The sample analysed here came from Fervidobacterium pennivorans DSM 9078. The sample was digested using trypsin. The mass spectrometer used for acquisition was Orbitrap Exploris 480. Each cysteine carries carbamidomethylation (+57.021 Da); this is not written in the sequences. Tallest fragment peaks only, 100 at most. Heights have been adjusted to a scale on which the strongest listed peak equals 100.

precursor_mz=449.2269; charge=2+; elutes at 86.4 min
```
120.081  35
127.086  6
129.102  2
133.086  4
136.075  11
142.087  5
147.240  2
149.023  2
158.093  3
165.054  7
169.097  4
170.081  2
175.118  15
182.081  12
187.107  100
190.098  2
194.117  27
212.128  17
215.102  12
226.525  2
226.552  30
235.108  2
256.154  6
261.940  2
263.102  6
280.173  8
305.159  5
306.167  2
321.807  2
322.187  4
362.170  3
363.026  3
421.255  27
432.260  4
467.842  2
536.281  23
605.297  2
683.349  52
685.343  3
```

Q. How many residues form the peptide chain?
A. Number of residues: 7.

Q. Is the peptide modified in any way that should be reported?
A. No, none.

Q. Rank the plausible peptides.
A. DVFDVFR (prob. 98%)

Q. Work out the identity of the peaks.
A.
a2 187.107
y5 683.349
immonium F 120.081
y3 421.255
y4 536.281
y1 175.118
b2 215.102
internal FD 263.102
y2-NH3 305.159
y2 322.187
b3 362.170
y1-NH3 158.093
internal FD-CO 235.108

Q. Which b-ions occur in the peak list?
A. b2 and b3.